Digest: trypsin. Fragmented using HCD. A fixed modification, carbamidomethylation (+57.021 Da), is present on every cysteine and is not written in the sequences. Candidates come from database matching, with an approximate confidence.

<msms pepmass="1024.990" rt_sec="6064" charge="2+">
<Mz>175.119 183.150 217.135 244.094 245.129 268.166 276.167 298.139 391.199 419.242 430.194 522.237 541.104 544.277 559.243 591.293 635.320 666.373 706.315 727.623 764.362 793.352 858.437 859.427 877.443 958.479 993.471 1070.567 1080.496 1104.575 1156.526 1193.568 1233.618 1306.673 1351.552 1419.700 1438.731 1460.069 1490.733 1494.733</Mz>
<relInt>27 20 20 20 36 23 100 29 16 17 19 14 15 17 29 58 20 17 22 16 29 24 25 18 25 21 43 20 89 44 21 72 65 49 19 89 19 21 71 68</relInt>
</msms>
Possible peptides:
#1 DSLNEAWENLLELMDTR (99%)
Formula: C87H137N23O32S
Theoretical neutral mass: 2047.9521 Da
Explained intensity: 45%
Bond coverage: 12 of 16
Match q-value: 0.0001
Order taken from the database: D1-N4, N9-L10
Assigned peaks: 276.167 y2, 1419.700 y11, 1490.733 y12, 1233.618 y10, 1104.575 y9, 298.139 b3-H2O, 764.362 y6, 559.243 b5, 175.119 y1, 877.443 y7, 635.320 y5, 244.094 int(NE), 430.194 b4, 544.277 y9-NH3++, 391.199 y3, 522.237 y4
Probable co-eluting peptide: SSLGPLGMLLSSLSDGDMIR, charge 2, m/z 1025.02; its peaks: 419.242 y3, 591.293 y5, 793.352 y7, 993.471 y9, 1080.496 y10, 1306.673 y12, 1494.733 y14